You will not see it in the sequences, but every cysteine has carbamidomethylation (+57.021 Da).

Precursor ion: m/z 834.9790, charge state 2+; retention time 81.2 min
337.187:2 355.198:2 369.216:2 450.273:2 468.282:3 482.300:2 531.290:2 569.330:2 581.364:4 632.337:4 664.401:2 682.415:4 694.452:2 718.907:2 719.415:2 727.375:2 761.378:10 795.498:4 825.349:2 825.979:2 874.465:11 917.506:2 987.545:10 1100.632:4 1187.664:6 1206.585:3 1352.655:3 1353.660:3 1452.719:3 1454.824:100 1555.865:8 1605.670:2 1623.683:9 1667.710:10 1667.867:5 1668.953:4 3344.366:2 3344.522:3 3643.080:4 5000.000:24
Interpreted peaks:
355.198	int. PGLS
369.216	b4
468.282	int. PGLSI
482.300	b5
531.290	y4
569.330	b6
581.364	int. PGLSIL
632.337	y5
664.401	b7-H2O
682.415	b7
718.907	y13-H2O 2+
719.415	y13-H2O 2+ isotope
761.378	y6
795.498	b8
825.979	prec-H2O 2+
874.465	y7
987.545	y8
1100.632	y9
1187.664	y10
1454.824	y13
1555.865	y14
1668.953	prec
Possible identities:
1. ITPGLSILLETNIER (prob. 99%)
Chemical formula: C74H129N19O24
Error: -1.4 ppm
Matched intensity: 69%
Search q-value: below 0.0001
Precursor neutral mass: 1667.943 Da
Order not fixed by the main ion series: P3-G4, N12-R15

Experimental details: The sample originates from Adineta vaga. The sample: material: whole animal soluble protein extract. The digest was prepared with trypsin. Tandem mass spectra were obtained on timsTOF Pro.